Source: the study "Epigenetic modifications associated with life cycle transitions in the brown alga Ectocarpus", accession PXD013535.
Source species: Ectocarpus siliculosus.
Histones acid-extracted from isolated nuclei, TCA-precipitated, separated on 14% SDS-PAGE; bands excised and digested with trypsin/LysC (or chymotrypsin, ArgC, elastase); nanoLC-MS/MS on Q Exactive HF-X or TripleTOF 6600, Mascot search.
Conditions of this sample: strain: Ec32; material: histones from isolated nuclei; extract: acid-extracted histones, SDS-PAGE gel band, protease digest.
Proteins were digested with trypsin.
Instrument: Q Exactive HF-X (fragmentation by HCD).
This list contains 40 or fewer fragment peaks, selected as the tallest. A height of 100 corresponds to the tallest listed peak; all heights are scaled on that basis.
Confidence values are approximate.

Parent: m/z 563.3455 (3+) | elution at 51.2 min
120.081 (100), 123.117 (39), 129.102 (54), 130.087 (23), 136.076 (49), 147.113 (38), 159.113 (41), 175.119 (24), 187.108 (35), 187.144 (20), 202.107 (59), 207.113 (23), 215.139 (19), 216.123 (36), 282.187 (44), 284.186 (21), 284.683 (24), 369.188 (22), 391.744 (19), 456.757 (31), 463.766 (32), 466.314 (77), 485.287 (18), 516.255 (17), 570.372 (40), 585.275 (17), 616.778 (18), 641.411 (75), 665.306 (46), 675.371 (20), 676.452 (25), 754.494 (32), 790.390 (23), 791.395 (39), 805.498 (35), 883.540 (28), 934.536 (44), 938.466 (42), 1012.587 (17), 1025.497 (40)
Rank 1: VRPIPLEELAVRPAK
Certainty: confident
Modified residues: none; Precursor error: +0.1 ppm; Share of listed intensity explained: 45%; Backbone bonds with an ion: 8 of 14; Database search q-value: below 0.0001; Species: Ectocarpus siliculosus; Measured neutral mass: 1687.015 Da
Fragment assignments:
- 147.113: y1 +K
- 570.372: y5
- 641.411: y6 +A
- 754.494: y7 +L
- 883.540: y8 +E
- 1012.587: y9 +E
- 466.314: b4
- 282.187: b5^2+ +P
- 676.452: b6 +L
- 805.498: b7 +E
- 934.536: b8 +E
- 129.102: y1-H2O
- 130.087: y1-NH3
- 120.081: b2-NH3^2+